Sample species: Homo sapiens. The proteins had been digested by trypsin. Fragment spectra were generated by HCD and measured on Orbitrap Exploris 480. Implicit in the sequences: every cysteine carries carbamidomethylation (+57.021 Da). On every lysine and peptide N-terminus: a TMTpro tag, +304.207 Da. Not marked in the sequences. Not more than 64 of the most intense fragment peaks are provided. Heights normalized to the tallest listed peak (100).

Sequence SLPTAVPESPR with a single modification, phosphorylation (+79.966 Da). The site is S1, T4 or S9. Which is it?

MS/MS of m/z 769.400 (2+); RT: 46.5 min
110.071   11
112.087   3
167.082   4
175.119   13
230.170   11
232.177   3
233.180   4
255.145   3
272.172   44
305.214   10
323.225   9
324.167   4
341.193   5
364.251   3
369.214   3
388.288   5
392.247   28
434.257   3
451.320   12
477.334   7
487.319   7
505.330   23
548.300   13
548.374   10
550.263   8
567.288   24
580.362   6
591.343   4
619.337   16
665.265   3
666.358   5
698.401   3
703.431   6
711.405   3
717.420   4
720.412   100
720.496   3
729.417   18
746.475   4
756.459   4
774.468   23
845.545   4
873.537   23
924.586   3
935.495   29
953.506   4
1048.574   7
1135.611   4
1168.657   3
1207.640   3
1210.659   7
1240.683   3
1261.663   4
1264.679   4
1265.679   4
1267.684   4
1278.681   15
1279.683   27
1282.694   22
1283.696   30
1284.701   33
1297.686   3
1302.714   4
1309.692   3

Fits S9, not T4: b4 at 703.431, b5 at 774.468 and b6 at 873.537. b1 at 392.247, b5 at 774.468 and b6 at 873.537 can be explained by S9 but not by S1. The modification is on S9: SLPTAVPES[Phospho]PR.

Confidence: 0.99
Marked peaks: Imm-R-NH3 112.087; y1 175.119; y2-NH3 255.145; y2 272.172; whole tag 305.214; y3-H3PO4 341.193; a1 364.251; internal-PTAV 369.214; b1 392.247; a2 477.334; b2-H2O 487.319; b2 505.330; y5-H3PO4 567.288; y5 665.265; y6-H3PO4 666.358; b4 703.431; prec-H3PO4^2+ 720.412; a5 746.475; b5-H2O 756.459; b5 774.468; a6 845.545; b6 873.537; y9-H3PO4 935.495; y10-H3PO4 1048.574; b9-H3PO4 1168.657